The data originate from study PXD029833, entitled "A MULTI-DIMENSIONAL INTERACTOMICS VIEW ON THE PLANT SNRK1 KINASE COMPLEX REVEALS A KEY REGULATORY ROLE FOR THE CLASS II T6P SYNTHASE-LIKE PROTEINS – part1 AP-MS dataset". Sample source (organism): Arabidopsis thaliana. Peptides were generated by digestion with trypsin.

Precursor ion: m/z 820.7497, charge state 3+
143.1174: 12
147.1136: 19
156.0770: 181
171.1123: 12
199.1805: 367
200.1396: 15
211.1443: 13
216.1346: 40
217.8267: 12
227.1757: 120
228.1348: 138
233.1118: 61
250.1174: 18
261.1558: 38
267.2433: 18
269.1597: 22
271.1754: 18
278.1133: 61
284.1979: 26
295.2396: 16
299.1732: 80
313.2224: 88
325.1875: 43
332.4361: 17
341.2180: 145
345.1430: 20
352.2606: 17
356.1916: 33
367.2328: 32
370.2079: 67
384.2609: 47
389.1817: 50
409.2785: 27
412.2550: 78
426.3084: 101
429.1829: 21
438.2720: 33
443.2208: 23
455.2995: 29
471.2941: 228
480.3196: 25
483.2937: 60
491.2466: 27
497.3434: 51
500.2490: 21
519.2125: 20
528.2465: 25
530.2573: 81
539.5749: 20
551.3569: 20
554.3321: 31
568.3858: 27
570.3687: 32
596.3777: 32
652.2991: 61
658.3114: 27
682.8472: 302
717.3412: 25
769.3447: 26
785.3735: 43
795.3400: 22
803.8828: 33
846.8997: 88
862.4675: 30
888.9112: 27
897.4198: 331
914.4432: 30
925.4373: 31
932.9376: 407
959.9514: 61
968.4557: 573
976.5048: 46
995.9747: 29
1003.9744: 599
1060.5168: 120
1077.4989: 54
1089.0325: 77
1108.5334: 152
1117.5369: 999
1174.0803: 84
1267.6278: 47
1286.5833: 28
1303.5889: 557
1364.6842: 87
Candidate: LLGGLAAATSSSKPEYQQQSSSLH (0.99)
Elemental formula: C105H170N30O38 | Share of listed intensity explained: 72% | Backbone bonds with an ion: 17 of 23 | Termini: one end was not made by the enzyme | Stretches of unproven order: S10-K13, P14-E15, Y16-Q18
Fragment annotation: 143.1174 is int LG-CO | 156.0770 is y1 | 171.1123 is int LG | 199.1805 is a2 | 216.1346 is int SK | 227.1757 is b2 | 228.1348 is int LGG | 269.1597 is y2 | 284.1979 is b3 | 299.1732 is int GGLA | 313.2224 is a4 | 341.2180 is b4 | 356.1916 is y3 | 443.2208 is y4 | 530.2573 is y5 | 568.3858 is a7 | 596.3777 is b7 | 652.2991 is y11++ | 658.3114 is y6 | 769.3447 is y7-NH3 | 846.8997 is y15++ | 888.9112 is y16-NH3++ | 897.4198 is y16++ | 932.9376 is y17++ | 959.9514 is y18-NH3++ | 968.4557 is y18++ | 1003.9744 is y19++ | 1060.5168 is y20++ | 1077.4989 is y9 | 1089.0325 is y21++ | 1108.5334 is y22-H2O++ | 1117.5369 is y22++ | 1174.0803 is y23++ | 1303.5889 is y11